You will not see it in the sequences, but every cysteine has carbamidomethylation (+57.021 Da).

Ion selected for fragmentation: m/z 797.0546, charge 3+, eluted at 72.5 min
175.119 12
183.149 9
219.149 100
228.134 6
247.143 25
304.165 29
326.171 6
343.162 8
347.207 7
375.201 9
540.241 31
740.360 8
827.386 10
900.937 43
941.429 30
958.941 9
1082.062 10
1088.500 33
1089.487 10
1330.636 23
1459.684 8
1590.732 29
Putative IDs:
  FVGAVDPIMEK[GG]FNSSISYDR | 99%
Modifications: a diglycine remnant of ubiquitin on K11; Error: -0.0 ppm; Share of listed intensity explained: 92%; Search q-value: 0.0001; Precursor neutral mass: 2388.142 Da
Peak labels:
175.119 12 <y1>
183.149 9 <unknown>
219.149 100 <a2>
228.134 6 <VGA internal>
247.143 25 <b2>
304.165 29 <b3>
326.171 6 <DPI internal>
343.162 8 <GAVD internal>
347.207 7 <a4>
375.201 9 <b4>
540.241 31 <y4>
740.360 8 <y6>
827.386 10 <y7>
900.937 43 <y14++>
941.429 30 <y8>
958.941 9 <unknown>
1082.062 10 <unknown>
1088.500 33 <y9>
1089.487 10 <unknown>
1330.636 23 <y10>
1459.684 8 <y11>
1590.732 29 <y12>

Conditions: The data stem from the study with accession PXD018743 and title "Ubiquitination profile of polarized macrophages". Organism of origin: Mus musculus. Experimental condition: material: macrophages; treatment: vehicle (PBS); extract: K-ε-GG ubiquitin remnant peptide enrichment. The protease here was trypsin. MS instrument: Q Exactive | fragmentation: HCD.